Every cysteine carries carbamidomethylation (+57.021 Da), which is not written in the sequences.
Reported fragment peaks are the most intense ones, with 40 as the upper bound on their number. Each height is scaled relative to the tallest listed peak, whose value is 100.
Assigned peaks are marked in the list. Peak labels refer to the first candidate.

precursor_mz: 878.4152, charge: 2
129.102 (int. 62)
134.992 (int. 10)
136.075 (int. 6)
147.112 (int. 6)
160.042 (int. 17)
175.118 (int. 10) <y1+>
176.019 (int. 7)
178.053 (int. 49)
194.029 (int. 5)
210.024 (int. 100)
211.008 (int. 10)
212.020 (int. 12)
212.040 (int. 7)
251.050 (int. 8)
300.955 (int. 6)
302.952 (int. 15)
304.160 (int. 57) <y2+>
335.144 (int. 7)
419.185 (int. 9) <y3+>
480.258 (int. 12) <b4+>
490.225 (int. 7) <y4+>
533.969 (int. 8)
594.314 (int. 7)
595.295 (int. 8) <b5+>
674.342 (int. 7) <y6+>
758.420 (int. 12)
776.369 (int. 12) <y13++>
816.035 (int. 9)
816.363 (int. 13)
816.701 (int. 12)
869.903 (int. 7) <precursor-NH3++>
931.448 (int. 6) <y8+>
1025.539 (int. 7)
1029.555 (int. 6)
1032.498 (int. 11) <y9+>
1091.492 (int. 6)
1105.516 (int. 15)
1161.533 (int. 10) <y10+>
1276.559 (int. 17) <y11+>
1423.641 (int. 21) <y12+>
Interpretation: GFKFDETEQALAN[Deamidated]ER
Confidence: 0.99
Molecular formula: C76H114N20O28; Calculated mass: 1754.8111 Da; Precursor error: +2.7 ppm; Intensity explained: 31%; Backbone bonds with an ion: 11 of 14; Residues whose order the peaks leave open: G1-F2, E8-Q9, A10-L11

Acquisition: Organisms in this study: Homo sapiens and Mus musculus. The proteins were cleaved with trypsin. Acquisition was done on Q Exactive.